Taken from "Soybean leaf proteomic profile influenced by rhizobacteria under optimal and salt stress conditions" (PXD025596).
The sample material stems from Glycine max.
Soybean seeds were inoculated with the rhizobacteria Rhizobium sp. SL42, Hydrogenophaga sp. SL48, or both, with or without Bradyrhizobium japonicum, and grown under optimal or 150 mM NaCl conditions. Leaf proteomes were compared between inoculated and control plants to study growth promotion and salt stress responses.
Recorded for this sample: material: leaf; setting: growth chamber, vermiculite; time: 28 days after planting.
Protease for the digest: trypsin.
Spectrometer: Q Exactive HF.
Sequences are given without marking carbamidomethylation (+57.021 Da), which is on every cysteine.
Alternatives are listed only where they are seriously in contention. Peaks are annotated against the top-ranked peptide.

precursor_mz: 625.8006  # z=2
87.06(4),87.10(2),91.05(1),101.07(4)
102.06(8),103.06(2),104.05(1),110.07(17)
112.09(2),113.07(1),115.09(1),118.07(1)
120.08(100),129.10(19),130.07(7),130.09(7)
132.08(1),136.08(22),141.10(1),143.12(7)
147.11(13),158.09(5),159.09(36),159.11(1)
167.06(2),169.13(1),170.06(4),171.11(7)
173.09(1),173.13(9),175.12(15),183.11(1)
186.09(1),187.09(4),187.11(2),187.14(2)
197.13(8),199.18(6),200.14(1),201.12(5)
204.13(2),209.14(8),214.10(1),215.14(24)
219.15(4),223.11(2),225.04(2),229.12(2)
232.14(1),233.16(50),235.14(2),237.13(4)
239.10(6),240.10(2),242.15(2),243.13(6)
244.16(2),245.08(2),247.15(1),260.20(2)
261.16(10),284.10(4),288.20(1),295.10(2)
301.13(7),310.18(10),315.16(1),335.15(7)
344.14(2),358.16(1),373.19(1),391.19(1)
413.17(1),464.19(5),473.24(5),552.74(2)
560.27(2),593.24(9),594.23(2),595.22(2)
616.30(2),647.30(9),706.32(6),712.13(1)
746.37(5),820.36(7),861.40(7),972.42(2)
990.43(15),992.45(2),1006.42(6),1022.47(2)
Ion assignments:
120.08: imm(F)
233.16: a2
215.14: int LE-CO
136.08: imm(Y)
129.10: y1-H2O
990.43: y8
147.11: y1
261.16: b2
310.18: y2
647.30: y5
102.06: imm(E)
130.09: y1-NH3
861.40: y7
243.13: int LE
473.24: y3
746.37: y6
245.08: int ED
344.14: int EDV
187.11: int VS
972.42: y8-H2O
560.27: y4
159.11: int VS-CO
Peptide call: FLEDVSSYYK
Match confidence: 99%
Modified residues: none
Molecular formula: C59H83N11O19
Monoisotopic mass: 1249.5867 Da
Error: -0.0 ppm
Cleavages seen: 8 of 9
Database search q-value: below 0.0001
Measured neutral mass: 1249.587 Da
Order not fixed by the main ion series: F1-L2